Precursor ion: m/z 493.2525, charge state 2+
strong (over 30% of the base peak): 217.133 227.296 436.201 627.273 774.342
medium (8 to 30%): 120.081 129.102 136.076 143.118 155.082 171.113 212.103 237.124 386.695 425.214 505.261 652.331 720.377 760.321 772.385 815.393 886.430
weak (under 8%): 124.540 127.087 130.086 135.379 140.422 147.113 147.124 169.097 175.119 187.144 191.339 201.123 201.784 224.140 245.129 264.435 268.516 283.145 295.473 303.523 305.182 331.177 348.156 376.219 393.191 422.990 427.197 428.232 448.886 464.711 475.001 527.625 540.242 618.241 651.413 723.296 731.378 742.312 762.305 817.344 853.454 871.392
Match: VAYFEASAK
Assignment confidence: 99%
PTMs: none | Molecular formula: C46H68N10O14 | Monoisotopic mass: 984.4916 Da | Precursor mass error: -1.2 ppm | Cleavages seen: 7 of 8 | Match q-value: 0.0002 | Source protein: Ras-related protein R-Ras (RRAS, P10301) | Protein positions: 166-174 | Measured neutral mass: 984.490 Da | Order not fixed by the main ion series: S7-A8
Fragment assignments: {"136.076": "immonium Y", "815.393": "y7", "143.118": "a2", "171.113": "b2", "652.331": "y6", "886.430": "y8", "505.261": "y5", "120.081": "immonium F", "129.102": "y1-H2O", "130.086": "y1-NH3", "147.113": "y1", "305.182": "y3", "376.219": "y4", "201.123": "y2-NH3", "348.156": "internal-FEA"}

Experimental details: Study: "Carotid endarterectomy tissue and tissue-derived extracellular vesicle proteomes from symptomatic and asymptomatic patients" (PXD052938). Derived from Homo sapiens. Tissue was pulverised and extracted in RIPA buffer. EVs were isolated by collagenase digestion, size exclusion chromatography and density gradient ultracentrifugation. Digestion used the PreOmics iST kit (Lys-C/trypsin). Label-free LC-MS/MS was run on an Orbitrap Exploris 480. The proteins were cleaved with trypsin. Fragmentation was carried out by HCD, with Orbitrap Exploris 480 as the instrument.